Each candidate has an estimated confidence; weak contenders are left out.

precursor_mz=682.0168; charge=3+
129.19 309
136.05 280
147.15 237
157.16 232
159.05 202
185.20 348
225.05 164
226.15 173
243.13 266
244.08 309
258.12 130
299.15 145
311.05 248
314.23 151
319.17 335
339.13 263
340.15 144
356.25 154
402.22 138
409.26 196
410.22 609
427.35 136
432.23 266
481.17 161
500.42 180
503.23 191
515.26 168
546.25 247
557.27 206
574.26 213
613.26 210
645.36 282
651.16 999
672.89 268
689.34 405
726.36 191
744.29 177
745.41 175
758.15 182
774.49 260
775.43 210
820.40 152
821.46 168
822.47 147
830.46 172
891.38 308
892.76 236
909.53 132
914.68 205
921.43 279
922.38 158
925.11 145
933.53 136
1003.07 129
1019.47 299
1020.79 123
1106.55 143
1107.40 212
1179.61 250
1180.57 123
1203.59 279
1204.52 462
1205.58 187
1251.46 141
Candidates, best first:
  QNIAFLGPPSQAMWALGDK, confident
Modified residues: none; Theoretical neutral mass: 2043.0248 Da; Mass error: +1.9 ppm; Intensity explained: 48%; Bond coverage: 15 of 18; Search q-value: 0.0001; Protein's organism: Xenopus laevis
Explained peaks: 129.19 (y1-H2O), 147.15 (y1), 159.05 (imm(W)), 225.05 (b2-H2O), 243.13 (b2), 244.08 (y2-H2O), 319.17 (y3), 339.13 (b3-NH3), 356.25 (b3), 409.26 (b4-H2O), 410.22 (b4-NH3), 427.35 (b4), 432.23 (y4), 503.23 (y5), 557.27 (b5-NH3), 574.26 (b5), 651.16 (y12++), 689.34 (y6), 726.36 (b7-H2O), 744.29 (b7), 820.40 (y7), 891.38 (y8), 1019.47 (y9), 1106.55 (y10), 1203.59 (y11)

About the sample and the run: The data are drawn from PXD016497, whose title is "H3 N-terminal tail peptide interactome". The sample was prepared from Xenopus laevis. The study asks why the histone variant H3.3, and in particular its serine 31, is required for Xenopus gastrulation. Biotinylated H3.3 N-terminal tail peptides (wild type, S31A, phospho-mimic S31D) were used as baits in pull-downs from interphase or mitotic Xenopus egg extracts to identify proteins attracted or repelled by the S31 change. Recorded for this sample: material: egg extract; extract: biotinylated H3.3 N-terminal tail peptide pull-down, streptavidin beads. Digestion of the proteins employed trypsin. MS instrument: Orbitrap Fusion | fragmentation: HCD. Low-resolution MS/MS; allow 0.5 m/z on fragment masses.